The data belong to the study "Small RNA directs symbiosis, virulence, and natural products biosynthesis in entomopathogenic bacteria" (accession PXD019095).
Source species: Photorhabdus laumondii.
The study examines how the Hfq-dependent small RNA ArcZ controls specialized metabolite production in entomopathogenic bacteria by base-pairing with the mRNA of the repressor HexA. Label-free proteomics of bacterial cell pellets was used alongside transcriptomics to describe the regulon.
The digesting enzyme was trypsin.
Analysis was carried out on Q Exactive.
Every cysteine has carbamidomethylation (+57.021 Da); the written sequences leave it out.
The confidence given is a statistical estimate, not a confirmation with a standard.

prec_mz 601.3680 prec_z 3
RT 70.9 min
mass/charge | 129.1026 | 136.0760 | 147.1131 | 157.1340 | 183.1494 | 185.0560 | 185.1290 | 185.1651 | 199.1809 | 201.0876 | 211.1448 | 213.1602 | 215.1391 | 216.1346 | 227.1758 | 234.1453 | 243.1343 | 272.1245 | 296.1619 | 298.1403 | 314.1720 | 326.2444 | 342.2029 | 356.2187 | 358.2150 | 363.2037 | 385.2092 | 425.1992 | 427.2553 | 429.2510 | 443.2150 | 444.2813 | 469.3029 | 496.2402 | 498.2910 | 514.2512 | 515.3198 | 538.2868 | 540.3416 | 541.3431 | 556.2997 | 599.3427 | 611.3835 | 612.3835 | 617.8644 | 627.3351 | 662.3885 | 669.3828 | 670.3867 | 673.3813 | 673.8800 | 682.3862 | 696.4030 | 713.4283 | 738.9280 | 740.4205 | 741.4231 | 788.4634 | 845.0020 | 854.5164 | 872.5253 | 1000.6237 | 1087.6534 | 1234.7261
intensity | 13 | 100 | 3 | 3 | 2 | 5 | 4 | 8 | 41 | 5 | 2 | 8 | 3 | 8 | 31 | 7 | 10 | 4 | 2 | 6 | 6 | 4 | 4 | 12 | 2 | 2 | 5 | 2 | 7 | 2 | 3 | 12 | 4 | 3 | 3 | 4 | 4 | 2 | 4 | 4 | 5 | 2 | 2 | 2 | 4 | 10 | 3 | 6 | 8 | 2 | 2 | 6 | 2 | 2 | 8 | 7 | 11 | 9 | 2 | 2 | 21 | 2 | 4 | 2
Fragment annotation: y1 = 147.1131, y2 = 234.1453, y4 = 444.2813, y5 = 515.3198, y6 = 662.3885, y8 = 872.5253, y9 = 1000.6237, y10 = 1087.6534, y11 = 1234.7261, y11(2+) = 617.8644, y12(2+) = 682.3862, y13(2+) = 738.9280, y14(2+) = 788.4634, y15(2+) = 845.0020, b2 = 227.1758, b3 = 326.2444, y1-H2O = 129.1026, y2-H2O = 216.1346, y4-NH3 = 427.2553, y5-NH3 = 498.2910, y8-H2O = 854.5164, y12-H2O(2+) = 673.3813, a2 = 199.1809, internal VLE = 342.2029, internal PLF = 358.2150, internal FSK = 363.2037, internal PLFA = 429.2510, y12-H2O(2+) iso1 = 673.8800
Interpretation: LLVLEFSKPLFAPLSK, probability 0.99
Modifications: none
Monoisotopic mass: 1801.0753 Da
Error: +3.8 ppm
Backbone bonds with an ion: 13 of 15
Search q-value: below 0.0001
From protein: Ubiquinone/menaquinone biosynthesis C-methyltransferase UbiE (ubiE, Q7MZ81)
Location: 166-181
Taxon: Photorhabdus laumondii
Precursor neutral mass: 1801.082 Da